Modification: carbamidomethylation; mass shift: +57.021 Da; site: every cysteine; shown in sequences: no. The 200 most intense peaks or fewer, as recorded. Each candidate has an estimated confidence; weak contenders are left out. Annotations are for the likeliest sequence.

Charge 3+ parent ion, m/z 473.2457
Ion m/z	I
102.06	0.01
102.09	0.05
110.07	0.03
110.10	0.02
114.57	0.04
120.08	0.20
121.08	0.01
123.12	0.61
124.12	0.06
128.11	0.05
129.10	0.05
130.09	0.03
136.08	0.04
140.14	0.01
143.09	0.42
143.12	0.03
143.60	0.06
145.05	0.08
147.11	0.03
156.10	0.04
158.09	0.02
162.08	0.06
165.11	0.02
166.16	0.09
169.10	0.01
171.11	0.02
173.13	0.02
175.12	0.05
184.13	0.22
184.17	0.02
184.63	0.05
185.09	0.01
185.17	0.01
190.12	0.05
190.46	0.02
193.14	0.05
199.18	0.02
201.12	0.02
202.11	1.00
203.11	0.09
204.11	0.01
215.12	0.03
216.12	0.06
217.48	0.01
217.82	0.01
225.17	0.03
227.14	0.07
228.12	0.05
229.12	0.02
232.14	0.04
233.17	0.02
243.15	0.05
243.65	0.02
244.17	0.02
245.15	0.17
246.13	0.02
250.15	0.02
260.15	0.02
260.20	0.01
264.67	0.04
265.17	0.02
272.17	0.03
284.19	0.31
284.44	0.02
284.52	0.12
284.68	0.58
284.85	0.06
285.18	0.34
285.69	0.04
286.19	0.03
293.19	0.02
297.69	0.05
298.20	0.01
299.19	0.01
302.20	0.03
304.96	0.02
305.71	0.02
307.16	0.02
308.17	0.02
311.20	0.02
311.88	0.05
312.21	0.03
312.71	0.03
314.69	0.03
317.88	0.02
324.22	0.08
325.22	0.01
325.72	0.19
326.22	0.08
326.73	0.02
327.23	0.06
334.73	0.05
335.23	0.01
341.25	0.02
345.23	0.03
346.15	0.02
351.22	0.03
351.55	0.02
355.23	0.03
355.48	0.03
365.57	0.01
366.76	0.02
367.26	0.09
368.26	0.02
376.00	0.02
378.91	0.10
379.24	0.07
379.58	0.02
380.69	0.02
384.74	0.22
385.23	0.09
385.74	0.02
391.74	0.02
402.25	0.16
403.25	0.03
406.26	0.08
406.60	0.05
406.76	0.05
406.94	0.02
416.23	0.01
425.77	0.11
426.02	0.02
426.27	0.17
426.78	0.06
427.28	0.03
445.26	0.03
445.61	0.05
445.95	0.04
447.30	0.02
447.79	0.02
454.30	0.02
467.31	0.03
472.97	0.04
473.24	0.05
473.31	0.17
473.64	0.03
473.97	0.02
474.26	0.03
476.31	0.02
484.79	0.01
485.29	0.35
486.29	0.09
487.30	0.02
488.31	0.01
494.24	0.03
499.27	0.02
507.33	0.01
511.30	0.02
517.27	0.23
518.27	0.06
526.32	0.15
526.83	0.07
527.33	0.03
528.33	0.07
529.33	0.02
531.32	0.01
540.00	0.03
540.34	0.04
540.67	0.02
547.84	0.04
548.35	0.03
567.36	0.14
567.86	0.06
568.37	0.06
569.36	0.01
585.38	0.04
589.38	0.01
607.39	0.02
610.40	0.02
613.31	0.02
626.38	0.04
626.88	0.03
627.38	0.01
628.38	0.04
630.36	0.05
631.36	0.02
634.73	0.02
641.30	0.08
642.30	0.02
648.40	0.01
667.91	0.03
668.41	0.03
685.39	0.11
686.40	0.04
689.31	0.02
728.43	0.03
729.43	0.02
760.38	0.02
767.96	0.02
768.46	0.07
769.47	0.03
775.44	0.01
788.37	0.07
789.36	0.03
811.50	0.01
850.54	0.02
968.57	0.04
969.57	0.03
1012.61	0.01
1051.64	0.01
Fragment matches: 175.12 = y(1)+ | 232.14 = y(2)+ | 345.23 = y(3)+ | 517.27 = y(5)+ | 630.36 = y(6)+ | 171.11 = b(2)+ | 308.17 = b(3)+ | 494.24 = b(5)+ | 641.30 = b(6)+ | 788.37 = b(7)+ | 158.09 = y(1)-NH3+ | 215.12 = y(2)-NH3+ | 499.27 = y(5)-H2O+ | 613.31 = b(12)-H2O++ | 143.12 = a(2)+ | 760.38 = a(7)+ | 102.06 = immonium E | 110.07 = immonium H | 120.08 = immonium F | 121.08 = immonium F isotope | 518.27 = y(5)+ isotope | 631.36 = y(6)+ isotope | 642.30 = b(6)+ isotope
Best match: VAHGEFFIDGLGR - 0.90
Modifications: none; Intensity explained: 9%; Bond coverage: 9 of 12; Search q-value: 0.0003; Protein's organism: Mus musculus; Measured neutral mass: 1416.715 Da

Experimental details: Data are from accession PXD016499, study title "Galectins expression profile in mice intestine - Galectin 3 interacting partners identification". This one is from Mus musculus. Conditions of this sample: strain: C57BL/6; material: jejunum enterocytes. The peptides come from proteins digested with trypsin. The data were collected using HCD fragmentation.